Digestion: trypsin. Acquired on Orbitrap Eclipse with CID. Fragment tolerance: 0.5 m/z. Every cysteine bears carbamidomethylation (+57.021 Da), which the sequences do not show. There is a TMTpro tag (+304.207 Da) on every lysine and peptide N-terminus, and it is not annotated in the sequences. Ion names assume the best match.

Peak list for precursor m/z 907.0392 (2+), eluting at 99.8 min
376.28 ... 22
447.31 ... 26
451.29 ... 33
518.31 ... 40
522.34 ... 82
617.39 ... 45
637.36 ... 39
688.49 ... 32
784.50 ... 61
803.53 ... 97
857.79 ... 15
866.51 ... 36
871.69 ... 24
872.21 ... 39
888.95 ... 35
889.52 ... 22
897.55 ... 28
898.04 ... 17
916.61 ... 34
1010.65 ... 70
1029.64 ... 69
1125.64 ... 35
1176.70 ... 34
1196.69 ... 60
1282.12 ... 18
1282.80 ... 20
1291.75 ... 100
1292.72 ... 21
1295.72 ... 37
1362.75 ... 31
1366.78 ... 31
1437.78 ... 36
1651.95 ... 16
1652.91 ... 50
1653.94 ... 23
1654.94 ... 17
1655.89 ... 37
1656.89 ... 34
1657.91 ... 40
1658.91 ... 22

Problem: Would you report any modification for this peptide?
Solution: No, there is none to report.

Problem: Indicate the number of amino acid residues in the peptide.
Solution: Length: 12 residues.

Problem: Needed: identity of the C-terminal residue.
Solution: K (lysine).

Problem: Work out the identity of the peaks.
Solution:
- b1, 376.28
- b2, 447.31
- y1, 451.29
- b3, 518.31
- y2, 522.34
- b4, 617.39
- y3, 637.36
- b5, 688.49
- y4, 784.50
- b6, 803.53
- y5, 897.55
- prec-H2O^2, 898.04
- b7, 916.61
- y6, 1010.65
- b8, 1029.64
- y7, 1125.64
- b9, 1176.70
- y8, 1196.69
- b10, 1291.75
- b10 iso1, 1292.72
- y9, 1295.72
- b11, 1362.75
- y10, 1366.78
- y11, 1437.78

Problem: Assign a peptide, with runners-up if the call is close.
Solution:
1. AAAVADLLFDAK - secure

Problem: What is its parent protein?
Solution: Uridine phosphorylase (KY5_1474, A0A291Q4F9), residues 31 to 42.

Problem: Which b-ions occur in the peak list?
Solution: b1, b2, b3, b4, b5, b6, b7, b8, b9, b10 and b11.